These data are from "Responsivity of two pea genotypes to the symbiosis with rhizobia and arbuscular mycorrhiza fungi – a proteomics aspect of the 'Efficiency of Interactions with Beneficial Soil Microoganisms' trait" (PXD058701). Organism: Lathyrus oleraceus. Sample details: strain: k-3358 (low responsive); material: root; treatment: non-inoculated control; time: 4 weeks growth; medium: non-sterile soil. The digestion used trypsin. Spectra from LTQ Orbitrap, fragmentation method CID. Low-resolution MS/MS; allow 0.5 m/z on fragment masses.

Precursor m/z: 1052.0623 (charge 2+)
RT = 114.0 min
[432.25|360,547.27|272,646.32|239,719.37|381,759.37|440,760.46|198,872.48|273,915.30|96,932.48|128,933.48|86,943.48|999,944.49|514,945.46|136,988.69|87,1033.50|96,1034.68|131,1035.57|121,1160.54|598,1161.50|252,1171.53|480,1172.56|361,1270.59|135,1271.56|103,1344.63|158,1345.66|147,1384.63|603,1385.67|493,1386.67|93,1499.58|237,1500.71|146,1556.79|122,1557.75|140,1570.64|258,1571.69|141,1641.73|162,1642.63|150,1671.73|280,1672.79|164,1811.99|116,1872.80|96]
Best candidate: KYGLAADNVLDALLVDAEGR, probability 99%
Modified residues: none
Mass error: +4.4 ppm
Backbone bonds with an ion: 13 of 19
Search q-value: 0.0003
Stretches of unproven order: K1-Y2, G3-L4, L10-D11, A17-R20
Labelled peaks:
y4: 432.25
y5: 547.27
y6: 646.32
b7: 719.37
y7: 759.37
y7 iso1: 760.46
y8: 872.48
b9-NH3: 915.30
b9: 932.48
b9 iso1: 933.48
y9: 943.48
y9 iso1: 944.49
b11: 1160.54
b11 iso1: 1161.50
y11: 1171.53
y11 iso1: 1172.56
y12: 1270.59
y12 iso1: 1271.56
b13: 1344.63
b13 iso1: 1345.66
y13: 1384.63
y13 iso1: 1385.67
y14: 1499.58
y14 iso1: 1500.71
b15: 1556.79
b15 iso1: 1557.75
y15: 1570.64
y15 iso1: 1571.69
y16: 1641.73
y16 iso1: 1642.63
b16: 1671.73
b16 iso1: 1672.79
y18: 1811.99